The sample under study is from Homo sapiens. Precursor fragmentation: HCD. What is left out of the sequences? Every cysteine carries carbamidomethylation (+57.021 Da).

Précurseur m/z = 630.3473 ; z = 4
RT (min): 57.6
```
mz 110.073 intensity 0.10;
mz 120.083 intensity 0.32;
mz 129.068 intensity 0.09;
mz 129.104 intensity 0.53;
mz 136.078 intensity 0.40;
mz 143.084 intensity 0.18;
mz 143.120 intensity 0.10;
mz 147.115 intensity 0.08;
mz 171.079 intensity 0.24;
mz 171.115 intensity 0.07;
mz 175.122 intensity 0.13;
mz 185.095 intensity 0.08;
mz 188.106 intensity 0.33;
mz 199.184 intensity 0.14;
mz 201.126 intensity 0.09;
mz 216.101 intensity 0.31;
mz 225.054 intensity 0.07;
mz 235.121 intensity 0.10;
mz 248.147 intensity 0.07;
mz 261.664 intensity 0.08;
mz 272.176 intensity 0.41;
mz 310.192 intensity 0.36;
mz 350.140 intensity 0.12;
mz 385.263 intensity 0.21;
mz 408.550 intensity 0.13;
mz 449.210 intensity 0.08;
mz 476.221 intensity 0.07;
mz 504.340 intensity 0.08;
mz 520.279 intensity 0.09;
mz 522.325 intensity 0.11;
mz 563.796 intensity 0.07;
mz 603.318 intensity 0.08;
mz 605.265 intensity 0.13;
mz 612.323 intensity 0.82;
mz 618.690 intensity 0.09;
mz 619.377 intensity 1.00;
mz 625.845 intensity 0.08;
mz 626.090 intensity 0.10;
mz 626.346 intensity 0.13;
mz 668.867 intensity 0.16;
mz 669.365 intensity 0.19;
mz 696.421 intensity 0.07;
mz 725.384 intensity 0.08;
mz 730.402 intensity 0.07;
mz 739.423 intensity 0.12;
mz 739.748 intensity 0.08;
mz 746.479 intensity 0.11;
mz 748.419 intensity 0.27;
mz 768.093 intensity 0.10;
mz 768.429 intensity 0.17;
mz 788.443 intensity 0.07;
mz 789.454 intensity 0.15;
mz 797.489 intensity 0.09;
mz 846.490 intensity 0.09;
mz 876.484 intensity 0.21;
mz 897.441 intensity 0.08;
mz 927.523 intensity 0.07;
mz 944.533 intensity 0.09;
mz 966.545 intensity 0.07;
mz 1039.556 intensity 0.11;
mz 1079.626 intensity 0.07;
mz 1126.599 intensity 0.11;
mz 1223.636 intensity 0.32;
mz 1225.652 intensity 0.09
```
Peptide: [+43.0058]-RNASGSVILKILPSYQEPHLPR
Confidence in the match: confident
Mods: carbamylation on the N-terminus; Molecular formula: C112H184N34O32; Precursor mass error: -8.5 ppm; Intensity explained: 57%; Taxon: Homo sapiens; Stretches of unproven order: R1-L9, K10-I11
Matched peaks:
```
mz 110.073 intensity 0.10 "immonium H";
mz 120.083 intensity 0.32 "?";
mz 129.068 intensity 0.09 "?";
mz 129.104 intensity 0.53 "?";
mz 136.078 intensity 0.40 "immonium Y";
mz 143.084 intensity 0.18 "?";
mz 143.120 intensity 0.10 "?";
mz 147.115 intensity 0.08 "?";
mz 171.079 intensity 0.24 "?";
mz 171.115 intensity 0.07 "?";
mz 175.122 intensity 0.13 "y1";
mz 185.095 intensity 0.08 "PS internal";
mz 188.106 intensity 0.33 "?";
mz 199.184 intensity 0.14 "?";
mz 201.126 intensity 0.09 "?";
mz 216.101 intensity 0.31 "ASG internal";
mz 225.054 intensity 0.07 "?";
mz 235.121 intensity 0.10 "PH internal";
mz 248.147 intensity 0.07 "?";
mz 261.664 intensity 0.08 "y4^2";
mz 272.176 intensity 0.41 "y2";
mz 310.192 intensity 0.36 "y5^2";
mz 350.140 intensity 0.12 "?";
mz 385.263 intensity 0.21 "y3";
mz 408.550 intensity 0.13 "y10^3";
mz 449.210 intensity 0.08 "?";
mz 476.221 intensity 0.07 "PSYQ internal";
mz 504.340 intensity 0.08 "?";
mz 520.279 intensity 0.09 "y8^2";
mz 522.325 intensity 0.11 "y4";
mz 563.796 intensity 0.07 "y9^2";
mz 603.318 intensity 0.08 "y10-H2O^2";
mz 605.265 intensity 0.13 "PSYQE internal";
mz 612.323 intensity 0.82 "y10^2";
mz 618.690 intensity 0.09 "?";
mz 619.377 intensity 1.00 "y5";
mz 625.845 intensity 0.08 "?";
mz 626.090 intensity 0.10 "?";
mz 626.346 intensity 0.13 "?";
mz 668.867 intensity 0.16 "y11^2";
mz 669.365 intensity 0.19 "y11^2 iso1";
mz 696.421 intensity 0.07 "?";
mz 725.384 intensity 0.08 "?";
mz 730.402 intensity 0.07 "?";
mz 739.423 intensity 0.12 "?";
mz 739.748 intensity 0.08 "?";
mz 746.479 intensity 0.11 "?";
mz 748.419 intensity 0.27 "y6";
mz 768.093 intensity 0.10 "?";
mz 768.429 intensity 0.17 "?";
mz 788.443 intensity 0.07 "?";
mz 789.454 intensity 0.15 "y13^2";
mz 797.489 intensity 0.09 "?";
mz 846.490 intensity 0.09 "?";
mz 876.484 intensity 0.21 "y7";
mz 897.441 intensity 0.08 "?";
mz 927.523 intensity 0.07 "?";
mz 944.533 intensity 0.09 "?";
mz 966.545 intensity 0.07 "?";
mz 1039.556 intensity 0.11 "y8";
mz 1079.626 intensity 0.07 "?";
mz 1126.599 intensity 0.11 "?";
mz 1223.636 intensity 0.32 "y10";
mz 1225.652 intensity 0.09 "?"
```